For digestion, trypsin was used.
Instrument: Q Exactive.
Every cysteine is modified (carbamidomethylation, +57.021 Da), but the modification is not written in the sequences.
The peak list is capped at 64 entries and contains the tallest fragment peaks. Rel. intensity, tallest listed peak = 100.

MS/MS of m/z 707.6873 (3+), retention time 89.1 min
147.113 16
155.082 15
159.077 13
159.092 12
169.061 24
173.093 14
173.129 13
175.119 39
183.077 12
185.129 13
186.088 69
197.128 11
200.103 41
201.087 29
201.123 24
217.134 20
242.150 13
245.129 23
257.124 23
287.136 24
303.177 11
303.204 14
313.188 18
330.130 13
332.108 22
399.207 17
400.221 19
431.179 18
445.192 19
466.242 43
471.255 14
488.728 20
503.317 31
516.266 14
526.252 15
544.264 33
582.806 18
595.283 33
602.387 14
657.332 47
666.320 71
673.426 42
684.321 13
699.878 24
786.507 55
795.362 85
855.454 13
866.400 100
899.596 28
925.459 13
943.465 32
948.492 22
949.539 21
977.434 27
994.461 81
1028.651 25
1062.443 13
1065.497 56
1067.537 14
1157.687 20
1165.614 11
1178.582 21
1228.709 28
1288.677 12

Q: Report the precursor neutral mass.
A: Neutral mass = 3 × (m/z − 1.00728) = 2120.040 Da.

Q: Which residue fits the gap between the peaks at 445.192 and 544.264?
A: With a residue mass of 99.068, valine (V) matches the gap of 99.072.

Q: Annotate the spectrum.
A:
mz,ion
159.077,int. SA
173.093,int. AE-CO
173.129,a2
175.119,y1
183.077,int. AE-H2O
185.129,int. LA
200.103,int. AQ
201.087,int. AE
201.123,b2
242.150,int. QL
287.136,int. SAQ
303.177,y2
313.188,int. AQL
330.130,int. EAE
332.108,int. SED
400.221,int. LSAQ
431.179,int. SEDV
445.192,b4
466.242,y3
488.728,y8-H2O^2+
516.266,a5
526.252,b5-H2O
544.264,b5
595.283,y4
666.320,y5
795.362,y6
866.400,y7
925.459,b9-H2O
943.465,b9
977.434,y8-NH3
994.461,y8
1065.497,y9
1178.582,y10

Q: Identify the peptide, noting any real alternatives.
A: LSEDVLSAQLAQAEAEYQR - 99%

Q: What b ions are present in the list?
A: b2, b4, b5 and b9.